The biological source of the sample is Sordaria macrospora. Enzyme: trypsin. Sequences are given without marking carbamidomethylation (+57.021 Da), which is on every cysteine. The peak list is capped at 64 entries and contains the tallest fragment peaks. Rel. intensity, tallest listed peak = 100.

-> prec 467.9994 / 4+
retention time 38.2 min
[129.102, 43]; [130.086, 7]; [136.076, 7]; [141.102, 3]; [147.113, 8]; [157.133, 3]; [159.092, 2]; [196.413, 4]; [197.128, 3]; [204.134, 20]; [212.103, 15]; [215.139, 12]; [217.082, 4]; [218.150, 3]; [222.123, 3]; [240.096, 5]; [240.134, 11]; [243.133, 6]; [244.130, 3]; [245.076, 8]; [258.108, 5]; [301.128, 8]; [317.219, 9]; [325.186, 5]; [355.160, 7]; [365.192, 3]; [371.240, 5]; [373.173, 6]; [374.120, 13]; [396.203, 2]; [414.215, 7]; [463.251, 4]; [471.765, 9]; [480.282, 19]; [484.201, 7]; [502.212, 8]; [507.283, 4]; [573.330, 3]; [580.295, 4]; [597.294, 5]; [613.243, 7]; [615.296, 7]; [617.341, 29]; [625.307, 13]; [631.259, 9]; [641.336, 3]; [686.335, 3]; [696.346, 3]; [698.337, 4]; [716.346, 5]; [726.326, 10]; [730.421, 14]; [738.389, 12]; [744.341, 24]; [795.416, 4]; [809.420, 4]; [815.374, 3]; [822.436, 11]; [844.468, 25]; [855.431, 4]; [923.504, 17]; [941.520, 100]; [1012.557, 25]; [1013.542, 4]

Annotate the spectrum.
- y(1), 147.113
- y(2), 204.134
- y(3), 317.219
- y(4), 480.282
- y(5), 617.341
- y(6), 730.421
- y(7), 844.468
- y(8), 941.520
- y(9), 1012.557
- b(2), 243.133
- b(5), 615.296
- b(6), 744.341
- y(1)-18, 129.102
- y(1)-17, 130.086
- y(4)-17, 463.251
- b(6)-18, 726.326
- a(2), 215.139
- a(6), 716.346
- internal PN, 212.103
- internal DE-28, 217.082
- internal KD, 244.130
- internal DE, 245.076
- internal HY, 301.128
- internal PNL, 325.186
- internal EKD-18, 355.160
- internal NLH, 365.192
- internal EKD, 373.173
- internal DEE, 374.120
- internal LHY, 414.215
- internal EKDE, 502.212
- internal PNLHY, 625.307
- internal PNLHYL, 738.389
- immonium Y, 136.076

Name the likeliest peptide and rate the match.
IEKDEEIAPNLHYLGK
Est. probability: 99%

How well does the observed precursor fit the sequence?
Taking 467.9993 as the calculated m/z, the error equals +0.3 ppm.

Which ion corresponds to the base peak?
At m/z 941.520: y(8), corresponding to the last 8 residues (PNLHYLGK), charge 1+.